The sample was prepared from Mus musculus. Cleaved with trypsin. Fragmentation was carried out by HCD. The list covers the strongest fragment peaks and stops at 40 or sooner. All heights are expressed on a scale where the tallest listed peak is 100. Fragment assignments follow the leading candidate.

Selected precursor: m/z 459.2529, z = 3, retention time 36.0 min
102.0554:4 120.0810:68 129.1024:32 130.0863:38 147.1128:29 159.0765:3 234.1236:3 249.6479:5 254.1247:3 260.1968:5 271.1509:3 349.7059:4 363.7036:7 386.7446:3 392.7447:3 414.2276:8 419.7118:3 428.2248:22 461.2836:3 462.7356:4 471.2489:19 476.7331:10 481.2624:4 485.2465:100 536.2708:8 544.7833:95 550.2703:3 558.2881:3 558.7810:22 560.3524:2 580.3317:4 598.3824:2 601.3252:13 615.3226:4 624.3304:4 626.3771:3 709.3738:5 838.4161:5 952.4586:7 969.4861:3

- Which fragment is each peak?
  - 147.1128: y(1)+ +K
- 260.1968: y(2)+ +L
- 271.1509: b(2)+ +NR
- 249.6479: b(4)++ +AR
- 363.7036: b(6)++ +VE
- 428.2248: b(7)++ +E
- 969.4861: b(8)+ +N
- 485.2465: b(8)++
- 558.7810: b(9)++ +F
- 615.3226: b(10)++ +L
- 129.1024: y(1)-H2O+
- 130.0863: y(1)-NH3+
- 254.1247: b(2)-NH3+
- 481.2624: b(4)-NH3+
- 580.3317: b(5)-NH3+
- 709.3738: b(6)-NH3+
- 838.4161: b(7)-NH3+
- 419.7118: b(7)-NH3++
- 952.4586: b(8)-NH3+
- 476.7331: b(8)-NH3++
- 550.2703: b(9)-NH3++
- 102.0554: immonium E
- 120.0810: immonium F

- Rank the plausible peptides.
  NRARVEENFLK
Probability: 99%